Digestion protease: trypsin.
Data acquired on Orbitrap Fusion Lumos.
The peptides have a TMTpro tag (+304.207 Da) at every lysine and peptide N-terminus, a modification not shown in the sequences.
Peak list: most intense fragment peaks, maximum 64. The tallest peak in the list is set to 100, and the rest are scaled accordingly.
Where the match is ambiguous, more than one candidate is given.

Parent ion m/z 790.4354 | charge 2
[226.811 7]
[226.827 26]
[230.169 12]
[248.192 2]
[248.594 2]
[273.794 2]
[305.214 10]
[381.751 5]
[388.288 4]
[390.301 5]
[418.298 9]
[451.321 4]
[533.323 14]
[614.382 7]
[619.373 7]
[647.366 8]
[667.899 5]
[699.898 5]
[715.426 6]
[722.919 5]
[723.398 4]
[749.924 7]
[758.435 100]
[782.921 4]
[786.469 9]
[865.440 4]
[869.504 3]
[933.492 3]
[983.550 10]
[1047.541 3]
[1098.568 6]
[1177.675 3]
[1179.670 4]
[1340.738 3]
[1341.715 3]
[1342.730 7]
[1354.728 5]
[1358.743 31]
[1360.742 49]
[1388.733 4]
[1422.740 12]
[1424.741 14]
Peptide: LDNM(+15.99)ATKY [0.99]
PTMs: oxidation on M4
Formula: C57[13C]14H116N12[15N]4O21S
Mass error: -0.7 ppm
Bonds covered: 7 of 7
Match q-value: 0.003
Measured neutral mass: 1578.856 Da
Stretches of unproven order: none
Ions assigned: 614.382: y2, 715.426: y3, 786.469: y4, 933.492: y5, 1047.541: y6, 418.298: b1, 533.323: b2, 647.366: b3, 865.440: b5, 699.898: b7²⁺, 869.504: y5-CH4SO, 983.550: y6-CH4SO, 1098.568: y7-CH4SO, 390.301: a1, 619.373: a3, 758.435: prec-CH4SO²⁺, 305.214: tag ion